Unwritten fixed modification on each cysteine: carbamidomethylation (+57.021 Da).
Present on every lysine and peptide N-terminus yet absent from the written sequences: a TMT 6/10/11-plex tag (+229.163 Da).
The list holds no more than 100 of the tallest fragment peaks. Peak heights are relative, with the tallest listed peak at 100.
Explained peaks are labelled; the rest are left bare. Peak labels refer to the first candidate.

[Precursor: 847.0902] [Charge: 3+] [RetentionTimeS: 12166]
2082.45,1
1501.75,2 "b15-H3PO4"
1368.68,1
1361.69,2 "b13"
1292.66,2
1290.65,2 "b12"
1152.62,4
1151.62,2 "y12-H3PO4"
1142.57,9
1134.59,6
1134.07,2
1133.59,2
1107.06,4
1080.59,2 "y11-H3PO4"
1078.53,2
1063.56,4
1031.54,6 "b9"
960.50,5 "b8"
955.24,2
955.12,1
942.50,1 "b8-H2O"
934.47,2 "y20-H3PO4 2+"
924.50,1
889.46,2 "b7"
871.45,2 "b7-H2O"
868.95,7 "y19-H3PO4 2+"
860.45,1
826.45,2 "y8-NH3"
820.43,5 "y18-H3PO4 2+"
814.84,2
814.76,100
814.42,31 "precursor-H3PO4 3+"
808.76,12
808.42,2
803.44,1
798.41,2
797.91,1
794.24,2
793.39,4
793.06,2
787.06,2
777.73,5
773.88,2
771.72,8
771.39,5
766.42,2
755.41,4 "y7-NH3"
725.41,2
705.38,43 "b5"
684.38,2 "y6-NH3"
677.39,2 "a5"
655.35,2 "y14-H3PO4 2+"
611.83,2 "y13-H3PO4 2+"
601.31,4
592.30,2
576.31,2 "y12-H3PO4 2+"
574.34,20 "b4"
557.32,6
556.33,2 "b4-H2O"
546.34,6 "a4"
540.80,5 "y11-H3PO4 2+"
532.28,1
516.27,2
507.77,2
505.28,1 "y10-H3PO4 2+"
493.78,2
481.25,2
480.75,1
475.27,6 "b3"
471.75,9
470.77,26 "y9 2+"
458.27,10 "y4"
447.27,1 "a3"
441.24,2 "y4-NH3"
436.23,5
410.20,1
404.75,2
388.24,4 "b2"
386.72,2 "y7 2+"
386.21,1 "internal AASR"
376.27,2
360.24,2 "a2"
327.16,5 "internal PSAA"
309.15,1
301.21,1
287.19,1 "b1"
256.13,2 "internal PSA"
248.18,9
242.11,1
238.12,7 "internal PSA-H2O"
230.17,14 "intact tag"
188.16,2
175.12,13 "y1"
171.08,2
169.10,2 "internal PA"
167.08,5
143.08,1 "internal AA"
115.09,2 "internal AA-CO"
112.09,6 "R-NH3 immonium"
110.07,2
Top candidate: GTSVMPSAATSAAAS(+79.97)PAASRPVSR (prob. 0.99)
Elemental formula: C99[13C]4H177N31[15N]O38PS | Explained intensity: 50% | Protein match: Uncharacterized protein (CHLRE_02g084150v5, A0A2K3E0P6) | Position in protein: 2802-2825 | Species: Chlamydomonas reinhardtii | Neutral mass: 2538.249 Da

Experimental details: Material from Chlamydomonas reinhardtii was analysed. The study asks how the kinase CDKL5 (LF5) is activated by LF2 and how its loss changes cilia in Chlamydomonas. Purified flagella from wild type and lf5 mutant cells, along with CDKL5 mutant and rescued strains, were compared by TMT-labelled proteomics and phosphoproteomics. Each run holds a TMT mix of several strains. Experimental condition: method: TMT 6-plex, Q Exactive Plus. Cleaved with trypsin. The fragmentation method was HCD.